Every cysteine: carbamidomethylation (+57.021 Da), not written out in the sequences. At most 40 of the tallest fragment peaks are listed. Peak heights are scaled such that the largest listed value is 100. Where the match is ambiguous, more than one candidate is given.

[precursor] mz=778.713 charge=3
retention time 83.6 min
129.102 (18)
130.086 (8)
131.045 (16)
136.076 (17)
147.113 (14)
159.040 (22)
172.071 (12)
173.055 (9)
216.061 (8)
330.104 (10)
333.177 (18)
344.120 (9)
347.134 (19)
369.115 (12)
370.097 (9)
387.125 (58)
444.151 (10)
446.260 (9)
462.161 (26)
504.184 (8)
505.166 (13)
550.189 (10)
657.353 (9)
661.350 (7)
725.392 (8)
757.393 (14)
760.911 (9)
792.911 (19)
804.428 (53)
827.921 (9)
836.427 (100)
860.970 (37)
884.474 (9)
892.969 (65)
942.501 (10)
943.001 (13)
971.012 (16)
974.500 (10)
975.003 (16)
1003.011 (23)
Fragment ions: 147.113 [y1 +K] | 333.177 [y3 +GE] | 446.260 [y4 +L] | 661.350 [y6 +TN] | 657.353 [y11^2] | 757.393 [y13^2 +AE] | 792.911 [y14^2 +A] | 836.427 [y15^2 +S] | 892.969 [y16^2 +I] | 974.500 [y17^2 +Y] | 1003.011 [y18^2 +G] | 159.040 [b1 +[Carbamyl]-D] | 216.061 [b2 +G] | 330.104 [b3 +N] | 387.125 [b4 +G] | 550.189 [b5 +Y] | 129.102 [y1-H2O] | 130.086 [y1-NH3] | 725.392 [y13-CH4SO^2] | 760.911 [y14-CH4SO^2] | 804.428 [y15-CH4SO^2] | 827.921 [y15-NH3^2] | 860.970 [y16-CH4SO^2] | 942.501 [y17-CH4SO^2] | 971.012 [y18-CH4SO^2] | 369.115 [b4-H2O] | 370.097 [b4-NH3] | 131.045 [a1] | 172.071 [int(GN)] | 136.076 [Y immonium] | 943.001 [y17-CH4SO^2 13C] | 975.003 [y17^2 13C]
Sequence: [Carbamyl]-DGNGYISAAELRHVM[Oxidation]TNLGEK
Chance of being right: 0.85
Modifications: carbamylation on the N-terminus and oxidation on M15
Chemical formula: C97H156N30O35S
Matched intensity: 86%
Bonds covered: 13 of 20
Order not fixed by the main ion series: A9-E10, L11-M15, T16-N17, G19-E20

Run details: Proteins were cut into peptides with trypsin. Acquisition: HCD on Orbitrap Exploris 480.